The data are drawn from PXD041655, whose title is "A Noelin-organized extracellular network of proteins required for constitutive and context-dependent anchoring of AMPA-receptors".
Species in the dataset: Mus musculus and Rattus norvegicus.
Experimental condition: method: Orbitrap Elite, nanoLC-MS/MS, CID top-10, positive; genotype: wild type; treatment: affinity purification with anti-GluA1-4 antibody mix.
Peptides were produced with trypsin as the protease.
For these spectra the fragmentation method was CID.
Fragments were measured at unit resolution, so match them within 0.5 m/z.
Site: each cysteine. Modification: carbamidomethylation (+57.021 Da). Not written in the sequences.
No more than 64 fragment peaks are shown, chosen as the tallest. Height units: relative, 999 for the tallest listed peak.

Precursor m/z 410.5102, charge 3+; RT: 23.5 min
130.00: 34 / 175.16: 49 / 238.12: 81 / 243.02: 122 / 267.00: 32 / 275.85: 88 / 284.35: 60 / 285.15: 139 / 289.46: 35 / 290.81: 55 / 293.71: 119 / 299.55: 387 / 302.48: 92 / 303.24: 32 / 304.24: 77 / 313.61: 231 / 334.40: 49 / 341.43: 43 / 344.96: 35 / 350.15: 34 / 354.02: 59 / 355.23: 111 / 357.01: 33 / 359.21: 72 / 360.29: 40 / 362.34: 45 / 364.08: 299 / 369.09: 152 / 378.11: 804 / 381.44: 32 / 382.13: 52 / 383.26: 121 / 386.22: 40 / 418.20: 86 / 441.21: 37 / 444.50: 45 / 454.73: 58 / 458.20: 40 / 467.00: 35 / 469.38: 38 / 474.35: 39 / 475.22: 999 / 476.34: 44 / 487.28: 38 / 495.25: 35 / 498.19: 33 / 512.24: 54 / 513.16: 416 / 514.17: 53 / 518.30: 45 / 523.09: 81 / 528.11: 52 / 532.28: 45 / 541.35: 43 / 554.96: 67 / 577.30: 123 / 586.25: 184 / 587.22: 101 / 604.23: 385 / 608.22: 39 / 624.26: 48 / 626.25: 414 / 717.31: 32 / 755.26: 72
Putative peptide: N[Deamidated]HEMLEGNER
Probability correct: 0.98
PTMs: deamidation on N1; Calculated mass: 1228.5143 Da; Error: -4.4 ppm; Bonds covered: 7 of 9; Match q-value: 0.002; Neutral mass: 1228.509 Da; Residues whose order the peaks leave open: N1-E3
Peaks accounted for:
  175.16 y1
  238.12 y4++
  293.71 y5-H2O++
  302.48 y5++
  304.24 y2
  313.61 b5++
  359.21 y6++
  364.08 b3-H2O
  369.09 b6-H2O++
  378.11 b6++
  382.13 b3
  418.20 y3
  458.20 y4-NH3
  475.22 y4
  476.34 y4 13C
  513.16 b4
  514.17 b4 13C
  586.25 y5-H2O
  604.23 y5
  608.22 b5-H2O
  626.25 b5
  717.31 y6
  755.26 b6